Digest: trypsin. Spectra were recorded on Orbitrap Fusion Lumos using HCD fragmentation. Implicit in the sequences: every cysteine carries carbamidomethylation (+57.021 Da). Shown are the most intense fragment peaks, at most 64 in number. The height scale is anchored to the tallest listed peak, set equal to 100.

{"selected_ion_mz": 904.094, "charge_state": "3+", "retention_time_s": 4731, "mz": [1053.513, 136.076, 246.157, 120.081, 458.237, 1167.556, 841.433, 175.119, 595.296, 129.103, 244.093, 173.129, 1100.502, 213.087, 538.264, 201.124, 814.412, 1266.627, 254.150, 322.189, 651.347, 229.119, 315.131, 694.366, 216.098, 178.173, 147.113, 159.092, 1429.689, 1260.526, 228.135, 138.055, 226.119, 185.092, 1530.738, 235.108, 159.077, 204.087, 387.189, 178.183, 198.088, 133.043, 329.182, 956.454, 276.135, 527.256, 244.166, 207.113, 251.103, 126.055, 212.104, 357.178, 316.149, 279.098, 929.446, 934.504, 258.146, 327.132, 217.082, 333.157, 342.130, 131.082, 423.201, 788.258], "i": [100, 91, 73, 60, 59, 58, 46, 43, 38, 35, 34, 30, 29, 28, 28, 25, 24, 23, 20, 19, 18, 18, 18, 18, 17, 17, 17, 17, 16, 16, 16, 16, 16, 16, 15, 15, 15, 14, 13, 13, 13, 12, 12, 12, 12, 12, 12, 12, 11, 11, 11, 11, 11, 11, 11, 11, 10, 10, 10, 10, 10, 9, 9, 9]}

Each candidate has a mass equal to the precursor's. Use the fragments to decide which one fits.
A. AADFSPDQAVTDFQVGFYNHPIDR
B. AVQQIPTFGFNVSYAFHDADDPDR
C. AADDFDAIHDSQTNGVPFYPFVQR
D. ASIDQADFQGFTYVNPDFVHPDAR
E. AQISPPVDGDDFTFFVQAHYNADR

Choose D, ASIDQADFQGFTYVNPDFVHPDAR. b and y ions matched in the spectrum: 1 for A, 1 for B, 1 for C, 15 for D and 1 for E.

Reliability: secure
Ions assigned: 120.081: imm F; 131.082: a2; 136.076: imm Y; 159.077: b2; 173.129: internal SI-CO; 175.119: y1; 185.092: internal PD-CO; 201.124: internal SI; 212.104: internal NP; 213.087: internal PD; 216.098: internal DQ-CO; 229.119: internal ID; 244.093: internal DQ; 244.166: a3; 246.157: y2; 254.150: b3-H2O; 276.135: internal FQ; 315.131: internal DQA; 316.149: internal SID; 327.132: internal NPD; 333.157: internal FQG; 357.178: internal IDQ; 387.189: b4; 458.237: y4; 527.256: y9^2; 595.296: y5; 694.366: y6; 841.433: y7; 956.454: y8; 1053.513: y9; 1167.556: y10; 1266.627: y11; 1429.689: y12; 1530.738: y13